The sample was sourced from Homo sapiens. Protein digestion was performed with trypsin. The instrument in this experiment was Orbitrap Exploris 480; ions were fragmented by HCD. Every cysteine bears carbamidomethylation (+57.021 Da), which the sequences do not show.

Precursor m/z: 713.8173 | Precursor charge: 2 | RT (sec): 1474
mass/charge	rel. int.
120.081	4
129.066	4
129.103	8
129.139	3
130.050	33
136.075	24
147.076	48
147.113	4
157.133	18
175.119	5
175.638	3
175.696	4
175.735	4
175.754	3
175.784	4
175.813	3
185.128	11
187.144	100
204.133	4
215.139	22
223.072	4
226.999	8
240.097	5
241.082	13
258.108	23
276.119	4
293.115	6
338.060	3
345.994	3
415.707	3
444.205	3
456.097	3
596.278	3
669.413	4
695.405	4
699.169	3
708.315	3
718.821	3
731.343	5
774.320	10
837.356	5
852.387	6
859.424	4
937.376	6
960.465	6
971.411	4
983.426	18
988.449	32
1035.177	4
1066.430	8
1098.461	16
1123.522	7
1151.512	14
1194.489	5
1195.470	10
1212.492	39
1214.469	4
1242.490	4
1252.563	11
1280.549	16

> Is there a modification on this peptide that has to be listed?
No, none.

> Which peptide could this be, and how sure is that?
{"TLNDMRQEYEQ": "almost certain"}

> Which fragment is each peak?
147.076 -> y1, 276.119 -> y2, 852.387 -> y6, 983.426 -> y7, 1098.461 -> y8, 1212.492 -> y9, 215.139 -> b2, 444.205 -> b4, 731.343 -> b6, 988.449 -> b8, 1151.512 -> b9, 1280.549 -> b10, 129.066 -> y1-H2O, 130.050 -> y1-NH3, 258.108 -> y2-H2O, 1194.489 -> y9-H2O, 1195.470 -> y9-NH3, 971.411 -> b8-NH3, 187.144 -> a2, 1123.522 -> a9, 1252.563 -> a10, 293.115 -> internal EY, 136.075 -> Imm-Y

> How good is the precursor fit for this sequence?
The computed m/z is 713.8170; the error is therefore +0.4 ppm.

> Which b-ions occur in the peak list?
b2, b4, b6, b8, b9 and b10.

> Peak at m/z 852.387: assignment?
The annotation at m/z 852.387 is y6, which stands for the last 6 residues (RQEYEQ), charge 1+.